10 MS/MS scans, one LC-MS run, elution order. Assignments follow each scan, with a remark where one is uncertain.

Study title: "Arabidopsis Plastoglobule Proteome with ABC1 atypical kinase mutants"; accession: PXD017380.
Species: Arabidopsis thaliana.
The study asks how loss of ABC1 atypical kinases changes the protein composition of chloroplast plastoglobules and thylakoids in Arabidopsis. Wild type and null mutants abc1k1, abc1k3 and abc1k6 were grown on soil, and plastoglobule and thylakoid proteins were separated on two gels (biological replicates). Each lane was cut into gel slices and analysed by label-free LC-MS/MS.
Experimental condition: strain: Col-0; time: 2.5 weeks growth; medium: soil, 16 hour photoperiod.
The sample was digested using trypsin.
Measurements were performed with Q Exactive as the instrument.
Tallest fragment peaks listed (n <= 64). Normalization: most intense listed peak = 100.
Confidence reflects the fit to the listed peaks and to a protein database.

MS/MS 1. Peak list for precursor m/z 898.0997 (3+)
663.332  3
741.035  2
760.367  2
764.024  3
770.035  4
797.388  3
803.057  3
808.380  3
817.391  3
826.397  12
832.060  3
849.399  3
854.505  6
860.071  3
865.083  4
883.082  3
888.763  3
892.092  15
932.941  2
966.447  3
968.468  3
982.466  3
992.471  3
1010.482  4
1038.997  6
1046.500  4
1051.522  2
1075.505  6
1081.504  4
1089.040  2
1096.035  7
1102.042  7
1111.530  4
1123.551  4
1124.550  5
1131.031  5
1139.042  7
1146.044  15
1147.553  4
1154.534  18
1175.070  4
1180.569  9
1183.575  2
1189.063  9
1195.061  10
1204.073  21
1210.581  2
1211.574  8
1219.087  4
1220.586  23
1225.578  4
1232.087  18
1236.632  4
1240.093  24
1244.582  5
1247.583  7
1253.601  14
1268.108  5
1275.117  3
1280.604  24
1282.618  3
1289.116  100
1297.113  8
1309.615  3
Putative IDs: no reliable match

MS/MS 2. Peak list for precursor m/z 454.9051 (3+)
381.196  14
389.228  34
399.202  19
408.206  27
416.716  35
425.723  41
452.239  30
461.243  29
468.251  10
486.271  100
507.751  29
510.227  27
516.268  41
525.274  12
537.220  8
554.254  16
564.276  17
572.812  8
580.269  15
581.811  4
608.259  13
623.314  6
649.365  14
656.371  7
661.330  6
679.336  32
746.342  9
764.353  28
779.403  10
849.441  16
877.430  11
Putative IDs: not identified

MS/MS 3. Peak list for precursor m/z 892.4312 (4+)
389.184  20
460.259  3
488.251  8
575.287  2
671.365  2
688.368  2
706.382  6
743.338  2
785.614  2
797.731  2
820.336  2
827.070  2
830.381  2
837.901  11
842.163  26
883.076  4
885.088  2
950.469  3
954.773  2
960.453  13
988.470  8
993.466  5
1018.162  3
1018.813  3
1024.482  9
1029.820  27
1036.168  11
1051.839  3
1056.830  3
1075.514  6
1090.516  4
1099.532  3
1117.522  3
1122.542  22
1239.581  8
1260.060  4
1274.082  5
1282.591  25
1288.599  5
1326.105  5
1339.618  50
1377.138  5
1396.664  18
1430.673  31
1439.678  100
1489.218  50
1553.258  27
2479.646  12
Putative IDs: not identified

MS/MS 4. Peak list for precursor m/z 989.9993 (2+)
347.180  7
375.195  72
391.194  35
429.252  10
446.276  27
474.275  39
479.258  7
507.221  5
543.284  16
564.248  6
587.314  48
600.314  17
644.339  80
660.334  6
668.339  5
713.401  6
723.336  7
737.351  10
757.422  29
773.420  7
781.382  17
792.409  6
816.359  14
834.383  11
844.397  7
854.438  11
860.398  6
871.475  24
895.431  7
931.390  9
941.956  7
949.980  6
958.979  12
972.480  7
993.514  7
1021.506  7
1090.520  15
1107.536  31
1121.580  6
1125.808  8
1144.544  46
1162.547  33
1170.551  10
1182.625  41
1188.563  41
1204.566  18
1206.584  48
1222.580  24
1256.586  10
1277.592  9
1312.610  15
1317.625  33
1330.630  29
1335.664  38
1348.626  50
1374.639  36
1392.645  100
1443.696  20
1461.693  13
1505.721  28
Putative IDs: no confident match

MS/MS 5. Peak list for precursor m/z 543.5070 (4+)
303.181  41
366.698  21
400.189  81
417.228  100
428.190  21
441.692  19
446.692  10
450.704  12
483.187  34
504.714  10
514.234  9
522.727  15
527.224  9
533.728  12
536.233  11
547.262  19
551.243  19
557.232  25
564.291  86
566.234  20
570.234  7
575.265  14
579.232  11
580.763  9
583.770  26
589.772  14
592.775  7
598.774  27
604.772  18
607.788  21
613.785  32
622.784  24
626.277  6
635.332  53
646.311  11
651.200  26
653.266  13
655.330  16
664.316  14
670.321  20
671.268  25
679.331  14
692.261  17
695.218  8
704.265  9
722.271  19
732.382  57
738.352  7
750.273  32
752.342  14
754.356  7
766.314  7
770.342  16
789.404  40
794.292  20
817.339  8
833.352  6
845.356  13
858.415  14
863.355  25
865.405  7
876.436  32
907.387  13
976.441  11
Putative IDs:
- TSYGFDVLLSSTSGPAFNAGR plus an aluminium ion in place of three protons (+23.958 Da), site not determined: 90%
Fragment ions: 303.181 [y3], 366.698 [y7^2], 400.189 [y4-NH3], 417.228 [y4], 547.262 [y5-NH3], 564.291 [y5], 635.332 [y6], 695.218 [b6], 732.382 [y7], 789.404 [y8], 794.292 [b7], 858.415 [y9-H2O], 876.436 [y9], 907.387 [b8]

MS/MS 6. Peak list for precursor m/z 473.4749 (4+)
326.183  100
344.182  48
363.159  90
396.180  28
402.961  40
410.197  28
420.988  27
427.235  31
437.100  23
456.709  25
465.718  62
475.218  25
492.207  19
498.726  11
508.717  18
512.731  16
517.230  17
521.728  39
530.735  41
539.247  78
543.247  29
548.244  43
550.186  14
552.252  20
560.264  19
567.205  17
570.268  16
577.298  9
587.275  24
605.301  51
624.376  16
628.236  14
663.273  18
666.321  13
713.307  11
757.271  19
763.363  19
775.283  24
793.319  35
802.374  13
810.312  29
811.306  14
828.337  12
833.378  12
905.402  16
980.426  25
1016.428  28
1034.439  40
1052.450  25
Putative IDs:
- EITFNFPTIDKLDGQE plus an aluminium ion in place of three protons (+23.958 Da), site not determined: 40%
- another sequence or form: 60%
Fragment ions: 344.182 [b3], 512.731 [y9-H2O^2], 521.728 [y9^2], 567.205 [y5-H2O], 570.268 [y10^2], 577.298 [a5], 587.275 [b5-H2O], 605.301 [b5], 713.307 [y6], 810.312 [y7-H2O], 811.306 [y7-NH3], 828.337 [y7]

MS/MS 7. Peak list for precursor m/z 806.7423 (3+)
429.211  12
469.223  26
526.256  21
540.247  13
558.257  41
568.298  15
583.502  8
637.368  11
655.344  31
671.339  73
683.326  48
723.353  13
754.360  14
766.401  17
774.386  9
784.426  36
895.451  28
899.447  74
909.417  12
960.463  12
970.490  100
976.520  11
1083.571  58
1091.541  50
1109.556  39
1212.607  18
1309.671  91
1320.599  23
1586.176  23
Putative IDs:
- QLNAPLEEVDPEIADIIEH(ox)EK: 65%
- another sequence or form: 35%
Fragment ions: 429.211 [y3], 526.256 [int PEIAD], 540.247 [y4-H2O], 558.257 [y4], 568.298 [int PLEEV], 637.368 [b6], 655.344 [y11^2], 671.339 [y5], 683.326 [int PLEEVD], 766.401 [b7], 784.426 [y6], 895.451 [b8], 899.447 [y7], 970.490 [y8], 976.520 [b9-H2O], 1083.571 [y9], 1091.541 [b10-H2O], 1109.556 [b10], 1212.607 [y10], 1309.671 [y11]

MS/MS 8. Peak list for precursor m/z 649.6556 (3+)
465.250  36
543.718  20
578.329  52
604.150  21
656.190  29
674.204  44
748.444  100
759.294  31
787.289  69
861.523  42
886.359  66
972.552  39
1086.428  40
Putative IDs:
- FDGNSELVAELVALNGFK with an aluminium ion in place of three protons (+23.958 Da) (unlocalised): 40%
- another sequence or form: 60%
Fragment ions: 465.250 [y4], 578.329 [y5], 656.190 [b6-H2O], 674.204 [b6], 748.444 [y7], 759.294 [a7], 787.289 [b7], 861.523 [y8], 886.359 [b8], 972.552 [y9-H2O], 1086.428 [b10]

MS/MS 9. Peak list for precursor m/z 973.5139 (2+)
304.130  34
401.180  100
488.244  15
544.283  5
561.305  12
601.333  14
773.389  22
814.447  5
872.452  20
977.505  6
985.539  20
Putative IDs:
- FLSNVPGVYAIGDVIPGPM: 90%
Share of listed intensity explained: 70%; Bonds covered: 5 of 18
Fragment ions: 304.130 [y3], 401.180 [y4], 544.283 [b5-NH3], 561.305 [b5], 601.333 [int PGVYAI], 814.447 [b8], 977.505 [b9]

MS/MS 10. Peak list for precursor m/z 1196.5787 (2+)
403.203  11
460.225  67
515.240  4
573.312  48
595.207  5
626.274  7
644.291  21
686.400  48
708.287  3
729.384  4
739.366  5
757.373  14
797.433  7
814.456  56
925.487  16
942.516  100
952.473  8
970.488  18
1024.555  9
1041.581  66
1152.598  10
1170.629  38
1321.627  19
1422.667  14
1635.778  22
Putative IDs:
- DTLGQEINVTC(triox)EVQQLLGNNR: 90%
Share of listed intensity explained: 97%; Bonds covered: 13 of 20
Fragment ions: 403.203 [y3], 460.225 [y4], 515.240 [b5], 573.312 [y5], 626.274 [b6-H2O], 644.291 [b6], 686.400 [y6], 729.384 [a7], 739.366 [b7-H2O], 757.373 [b7], 797.433 [y7-NH3], 814.456 [y7], 925.487 [y8-NH3], 942.516 [y8], 952.473 [b9-H2O], 970.488 [b9], 1024.555 [y9-NH3], 1041.581 [y9], 1170.629 [y10], 1321.627 [y11], 1422.667 [y12], 1635.778 [y14]